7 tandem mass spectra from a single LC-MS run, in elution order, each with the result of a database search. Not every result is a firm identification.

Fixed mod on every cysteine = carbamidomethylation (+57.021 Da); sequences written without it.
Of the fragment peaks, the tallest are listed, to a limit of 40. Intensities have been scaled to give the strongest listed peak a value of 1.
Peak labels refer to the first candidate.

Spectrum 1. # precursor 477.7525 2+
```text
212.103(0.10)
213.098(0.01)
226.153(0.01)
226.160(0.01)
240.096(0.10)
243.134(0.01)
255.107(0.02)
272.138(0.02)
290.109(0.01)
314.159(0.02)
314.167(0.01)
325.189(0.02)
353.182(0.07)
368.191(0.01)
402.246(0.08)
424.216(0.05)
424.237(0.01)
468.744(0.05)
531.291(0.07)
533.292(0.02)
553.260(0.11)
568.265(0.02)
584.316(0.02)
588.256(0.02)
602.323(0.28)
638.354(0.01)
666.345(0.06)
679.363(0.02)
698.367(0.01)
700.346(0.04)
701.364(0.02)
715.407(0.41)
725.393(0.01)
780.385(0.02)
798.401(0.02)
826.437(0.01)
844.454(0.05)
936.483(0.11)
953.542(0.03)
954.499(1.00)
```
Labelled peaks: prec 954.499, y6 715.407, y5 602.323, b5 553.260, a2 212.103, b2 240.096, y3 402.246, b3 353.182, y4 531.291, b6 666.345, prec-H2O^2+ 468.744, b4 424.216, b7 780.385, y2-NH3 272.138, y5-H2O 584.316, a3 325.189, internal-IAE 314.167, y7 826.437, internal-EI 243.134
Best candidate: QE[Dehydrated]IAEINR (prob. 75%)

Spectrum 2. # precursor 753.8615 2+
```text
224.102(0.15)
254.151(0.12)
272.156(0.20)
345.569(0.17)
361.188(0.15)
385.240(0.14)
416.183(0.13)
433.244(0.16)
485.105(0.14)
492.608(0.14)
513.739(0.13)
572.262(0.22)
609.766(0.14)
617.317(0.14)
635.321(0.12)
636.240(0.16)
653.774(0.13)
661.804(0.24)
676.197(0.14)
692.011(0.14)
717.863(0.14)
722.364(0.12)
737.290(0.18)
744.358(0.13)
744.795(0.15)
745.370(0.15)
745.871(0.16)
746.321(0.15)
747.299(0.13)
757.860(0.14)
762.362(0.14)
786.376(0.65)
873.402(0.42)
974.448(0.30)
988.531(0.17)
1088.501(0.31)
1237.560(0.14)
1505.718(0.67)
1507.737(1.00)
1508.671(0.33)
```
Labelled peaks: y7 786.376, y8 873.402, y10 1088.501, y9 974.448, b3 272.156, internal-VFN 361.188, y11-NH3^2+ 609.766, b3-H2O 254.151
Best candidate: ATVFNTSPADQ[Deamidated]AQR (prob. 45%); else ATVFNTSPADQAQ[Deamidated]R (prob. 40%)
Positional isomers that this scan does not fully resolve.

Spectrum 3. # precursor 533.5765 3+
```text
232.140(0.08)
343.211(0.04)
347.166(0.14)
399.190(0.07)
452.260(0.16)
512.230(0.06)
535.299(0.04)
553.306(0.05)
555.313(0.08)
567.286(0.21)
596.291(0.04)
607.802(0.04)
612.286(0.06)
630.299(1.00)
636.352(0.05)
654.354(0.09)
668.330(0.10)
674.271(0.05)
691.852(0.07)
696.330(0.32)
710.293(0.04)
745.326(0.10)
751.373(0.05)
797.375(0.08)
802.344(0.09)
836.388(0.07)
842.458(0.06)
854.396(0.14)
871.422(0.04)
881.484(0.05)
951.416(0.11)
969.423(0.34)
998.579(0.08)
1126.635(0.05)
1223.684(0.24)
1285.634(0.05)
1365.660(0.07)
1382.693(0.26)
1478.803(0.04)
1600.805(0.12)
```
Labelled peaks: y5 630.299, b9 969.423, b6 696.330, b5 567.286, b4 452.260, b8 854.396, y3 347.166, b9-H2O 951.416, y6 745.326, a6 668.330, y7 802.344, b7 797.375, y2 232.140, b8-H2O 836.388, b7^2+ 399.190, y5-H2O 612.286
Best candidate: [Glu->pyro-Glu]-EALRDETGDPWDGR (prob. 55%)

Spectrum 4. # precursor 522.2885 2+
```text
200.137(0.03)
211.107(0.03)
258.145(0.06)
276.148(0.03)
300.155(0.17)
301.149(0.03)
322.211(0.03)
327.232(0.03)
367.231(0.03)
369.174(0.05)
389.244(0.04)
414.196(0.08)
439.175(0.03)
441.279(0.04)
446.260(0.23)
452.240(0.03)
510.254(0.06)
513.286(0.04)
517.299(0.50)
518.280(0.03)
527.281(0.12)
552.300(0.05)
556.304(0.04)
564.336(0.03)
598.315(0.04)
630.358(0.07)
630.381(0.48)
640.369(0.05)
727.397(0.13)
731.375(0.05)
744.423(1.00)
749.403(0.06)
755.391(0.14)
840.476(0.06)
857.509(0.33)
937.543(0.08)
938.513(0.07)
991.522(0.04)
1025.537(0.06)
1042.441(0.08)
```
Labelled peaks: y7 744.423, y5 517.299, y6 630.381, y8 857.509, y4 446.260, b3 300.155, y7-NH3 727.397, b5 527.281, b4 414.196, y2-H2O 258.145, y8-NH3 840.476, b5-NH3 510.254, y3 389.244, prec-H2O^2+ 513.286, b6 598.315
Best candidate: DALNLAGIEK (prob. 99%)

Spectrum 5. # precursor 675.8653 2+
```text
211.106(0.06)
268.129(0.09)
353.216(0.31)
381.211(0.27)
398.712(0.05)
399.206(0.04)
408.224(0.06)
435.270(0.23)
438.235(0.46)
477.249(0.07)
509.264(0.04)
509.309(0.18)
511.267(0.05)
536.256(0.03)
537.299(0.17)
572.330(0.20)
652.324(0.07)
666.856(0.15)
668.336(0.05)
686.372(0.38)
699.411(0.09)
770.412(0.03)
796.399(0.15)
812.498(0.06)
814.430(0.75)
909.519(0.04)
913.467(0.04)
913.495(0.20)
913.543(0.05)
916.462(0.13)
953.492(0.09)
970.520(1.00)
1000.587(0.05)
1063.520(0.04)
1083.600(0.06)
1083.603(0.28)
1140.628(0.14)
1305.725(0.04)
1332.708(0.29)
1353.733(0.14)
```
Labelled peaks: y8 970.520, y6 814.430, b5 438.235, y5 686.372, a4 353.216, y9 1083.603, b4 381.211, y3 435.270, y4 572.330, y7 913.495, a6 509.309, b6 537.299, prec-H2O^2+ 666.856, y10 1140.628, b9 916.462, b3 268.129, y8-NH3 953.492, y8-NH3^2+ 477.249, b2 211.106, y6-NH3^2+ 399.206, b10 1063.520
Best candidate: LN[Ammonia-loss]GIGVQNHFIR (prob. 75%)

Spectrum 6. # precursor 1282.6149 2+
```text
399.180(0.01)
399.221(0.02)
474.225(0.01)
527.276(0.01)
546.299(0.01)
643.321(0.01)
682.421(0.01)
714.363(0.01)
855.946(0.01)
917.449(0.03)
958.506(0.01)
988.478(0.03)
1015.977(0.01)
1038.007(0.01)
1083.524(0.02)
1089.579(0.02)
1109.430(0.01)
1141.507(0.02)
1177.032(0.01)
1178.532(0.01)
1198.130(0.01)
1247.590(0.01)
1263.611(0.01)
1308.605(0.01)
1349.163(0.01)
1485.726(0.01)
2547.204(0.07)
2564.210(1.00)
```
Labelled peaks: prec 2564.210, b9 917.449, b10 988.478, y21^2+ 1083.524, b4 399.221, b6 527.276, y5 546.299, y9 958.506
Best candidate: VIAN[Deamidated]GAWGFAATNNMSPESVAQTAR (prob. 85%)

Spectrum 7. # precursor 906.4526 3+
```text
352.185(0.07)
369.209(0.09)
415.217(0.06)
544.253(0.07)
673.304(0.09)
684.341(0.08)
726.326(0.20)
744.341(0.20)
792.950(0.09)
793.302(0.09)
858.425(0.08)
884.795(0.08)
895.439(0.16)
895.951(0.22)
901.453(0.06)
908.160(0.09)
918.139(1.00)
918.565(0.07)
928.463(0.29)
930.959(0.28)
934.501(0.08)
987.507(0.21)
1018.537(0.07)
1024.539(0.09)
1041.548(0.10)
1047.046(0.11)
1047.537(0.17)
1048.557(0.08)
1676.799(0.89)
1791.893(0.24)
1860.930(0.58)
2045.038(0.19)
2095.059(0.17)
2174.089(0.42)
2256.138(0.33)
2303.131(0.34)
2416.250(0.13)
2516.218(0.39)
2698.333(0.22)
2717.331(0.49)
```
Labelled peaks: y15 1676.799, y17 1860.930, prec 2717.331, y20 2174.089, y21 2303.131, b9 928.463, y17^2+ 930.959, y18^2+ 987.507, b7 744.341, b7-H2O 726.326, y19 2045.038, y16^2+ 895.439, y22 2416.250, b10 1041.548, b6 673.304, y9 934.501, b5 544.253, b4 415.217
Best candidate: AETLEEAIALPSEHQ[Deamidated]YGNGVAIFTR (prob. 55%); else AETLEEAIALPSEHQYGN[Deamidated]GVAIFTR (prob. 30%)
Positional isomers that this scan does not fully resolve.

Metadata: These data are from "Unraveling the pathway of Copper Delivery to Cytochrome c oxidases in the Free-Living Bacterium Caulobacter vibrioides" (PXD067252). Material from Caulobacter vibrioides NA1000 was analysed. The sample: strain: NA1000; material: whole cells. Proteins were proteolysed with trypsin. Acquisition was done on timsTOF Pro.